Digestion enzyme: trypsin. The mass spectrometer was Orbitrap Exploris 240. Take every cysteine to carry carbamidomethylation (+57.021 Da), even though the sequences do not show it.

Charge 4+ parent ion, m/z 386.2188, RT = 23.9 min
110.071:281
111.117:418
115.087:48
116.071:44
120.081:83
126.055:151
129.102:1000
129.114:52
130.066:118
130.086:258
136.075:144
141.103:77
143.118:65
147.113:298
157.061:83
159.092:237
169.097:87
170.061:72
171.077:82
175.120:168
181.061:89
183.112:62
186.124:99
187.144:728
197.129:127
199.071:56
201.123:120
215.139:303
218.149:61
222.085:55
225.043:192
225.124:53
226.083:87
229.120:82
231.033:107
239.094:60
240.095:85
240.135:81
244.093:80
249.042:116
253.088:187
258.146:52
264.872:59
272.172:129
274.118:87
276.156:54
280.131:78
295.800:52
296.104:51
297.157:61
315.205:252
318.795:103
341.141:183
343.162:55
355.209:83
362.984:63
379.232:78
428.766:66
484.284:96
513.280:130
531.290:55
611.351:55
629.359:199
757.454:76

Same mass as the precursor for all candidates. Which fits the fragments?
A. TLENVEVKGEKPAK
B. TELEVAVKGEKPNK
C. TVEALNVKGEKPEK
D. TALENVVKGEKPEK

TLENVEVKGEKPAK, candidate A. Matching the b and y ions to the spectrum gives 8 for A, 1 for B, 3 for C and 2 for D.

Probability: 0.99
Fragment assignments: 129.102: y1-H2O, 130.086: y1-NH3, 147.113: y1, 187.144: a2, 197.129: b2-H2O, 201.123: y2-NH3, 215.139: b2, 218.149: y2, 315.205: y3, 343.162: internal ENV, 379.232: y7 2+, 428.766: y8 2+, 484.284: y9-H2O 2+, 611.351: y6-H2O, 629.359: y6, 757.454: y7